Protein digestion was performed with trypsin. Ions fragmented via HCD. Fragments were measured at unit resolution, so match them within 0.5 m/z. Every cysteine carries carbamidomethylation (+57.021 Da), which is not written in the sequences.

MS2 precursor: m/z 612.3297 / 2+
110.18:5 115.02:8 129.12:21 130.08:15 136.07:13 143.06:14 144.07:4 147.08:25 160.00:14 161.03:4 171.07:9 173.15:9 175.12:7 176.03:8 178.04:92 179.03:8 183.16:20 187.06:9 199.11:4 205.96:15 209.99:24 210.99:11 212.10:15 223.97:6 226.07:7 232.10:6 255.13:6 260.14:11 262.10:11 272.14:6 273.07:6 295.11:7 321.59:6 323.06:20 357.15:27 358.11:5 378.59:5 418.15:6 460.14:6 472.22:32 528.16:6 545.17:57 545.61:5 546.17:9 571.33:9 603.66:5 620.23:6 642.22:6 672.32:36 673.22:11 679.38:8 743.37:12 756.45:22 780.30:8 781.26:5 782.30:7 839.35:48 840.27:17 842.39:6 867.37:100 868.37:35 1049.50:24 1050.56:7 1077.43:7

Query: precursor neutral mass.
Take the m/z, subtract 1.00728, multiply what remains by 2, and you get 1222.645 Da.

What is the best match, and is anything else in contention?
[Gln->pyro-Glu]-QNYRPPQPLK [firm]

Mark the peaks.
129.12 = y1-H2O; 136.07 = Imm-Y; 147.08 = y1; 226.07 = b2; 260.14 = y2; 357.15 = y3; 358.11 = y3 M+1; 418.15 = y7 2+; 528.16 = b4-NH3; 545.17 = b4; 642.22 = b5; 679.38 = y6; 839.35 = a7; 867.37 = b7; 868.37 = b7 M+1; 1049.50 = a9; 1077.43 = b9

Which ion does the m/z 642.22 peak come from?
The signal at m/z 642.22 corresponds to b5, namely the first 5 residues (QNYRP), charge 1+.

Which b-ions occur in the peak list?
b2, b4, b5, b7 and b9.